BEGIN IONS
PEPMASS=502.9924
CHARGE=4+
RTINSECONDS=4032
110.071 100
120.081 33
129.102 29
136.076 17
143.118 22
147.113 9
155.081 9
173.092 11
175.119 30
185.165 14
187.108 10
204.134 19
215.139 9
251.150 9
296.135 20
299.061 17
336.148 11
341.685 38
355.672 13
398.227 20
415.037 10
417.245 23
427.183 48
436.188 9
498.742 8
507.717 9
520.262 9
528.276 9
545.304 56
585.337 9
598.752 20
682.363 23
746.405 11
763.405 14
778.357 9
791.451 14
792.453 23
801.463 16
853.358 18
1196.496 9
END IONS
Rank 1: EAHRDFDVEDLHQLER
Confidence: probable, 90%
Modifications: none
Monoisotopic mass: 2007.9399 Da
Precursor error: +0.3 ppm
Share of listed intensity explained: 62%
Protein's organism: Bos taurus
Observed mass: 2007.940 Da
Stretches of unproven order: E1-D7, E9-D10, L14-E15
Identified fragments: 110.071: imm. H; 545.304: y4; 427.183: b7-H2O²⁺; 341.685: y5²⁺; 120.081: imm. F; 175.119: y1; 417.245: y3; 682.363: y5; 398.227: y6²⁺; 296.135: b5-H2O²⁺; 598.752: b10-H2O²⁺; 853.358: b7-H2O; 173.092: a2; 251.150: internal LH; 528.276: y4-NH3; 1196.496: b10-H2O; 436.188: b7²⁺; 520.262: y8²⁺

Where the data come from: Species sampled: Bos taurus. Conditions of this sample: material: rod outer segment membranes. Cleavage enzyme: trypsin. The peptide ions were fragmented by HCD; the mass spectrometer was Orbitrap Exploris 480.